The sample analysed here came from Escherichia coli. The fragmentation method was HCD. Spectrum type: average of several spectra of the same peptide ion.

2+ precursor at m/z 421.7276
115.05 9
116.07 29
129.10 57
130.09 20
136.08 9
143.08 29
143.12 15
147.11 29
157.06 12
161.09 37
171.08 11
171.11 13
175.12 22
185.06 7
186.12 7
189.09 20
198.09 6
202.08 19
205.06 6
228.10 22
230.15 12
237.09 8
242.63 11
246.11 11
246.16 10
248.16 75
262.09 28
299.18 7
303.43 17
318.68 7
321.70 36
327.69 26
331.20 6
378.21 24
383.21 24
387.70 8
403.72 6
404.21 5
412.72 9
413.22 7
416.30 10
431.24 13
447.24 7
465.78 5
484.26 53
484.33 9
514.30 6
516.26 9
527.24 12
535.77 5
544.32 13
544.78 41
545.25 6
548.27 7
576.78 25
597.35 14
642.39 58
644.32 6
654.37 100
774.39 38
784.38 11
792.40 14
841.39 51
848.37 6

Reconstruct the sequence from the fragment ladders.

The precursor ion (m/z 421.7276, charge 2+) has a neutral mass of 841.441 Da.

Take water plus a proton (19.018) as the start and read the y series from the C-terminus:
y1 175.12: +156.10 = R
y2 246.16: +71.04 = A
y3 383.21: +137.05 = H
y4 484.26: +101.05 = T
y5 597.35: +113.09 = L/I
y6 654.37: +57.02 = G
Intact peptide (MH+) less the final y ion: 188.08 = a mass that would fit G + M, or S + T

b ions read from the N-terminal end; the starting point is a proton (1.007):
b2 189.09: +188.08 = a mass that would fit S + T
b3 246.11: +57.02 = G

That gives [188.08 Da]GLTHAR; these steps do not settle the rest. Any L could be I.

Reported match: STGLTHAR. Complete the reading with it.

ST weighs 188.080, for the gap of 188.08.
Whole peptide: calculated 841.441 Da, measured 841.441.

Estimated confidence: confident, 99%
Fragment annotation:
175.12 → y1
246.16 → y2
383.21 → y3
484.26 → y4
242.63 → y4^2+
597.35 → y5
299.18 → y5^2+
654.37 → y6
327.69 → y6^2+
378.21 → y7^2+
189.09 → b2
246.11 → b3
318.68 → y6-18^2+
171.08 → b2-18
228.10 → b3-18
161.09 → a2
412.72 → precursor-18^2+
413.22 → precursor-17^2+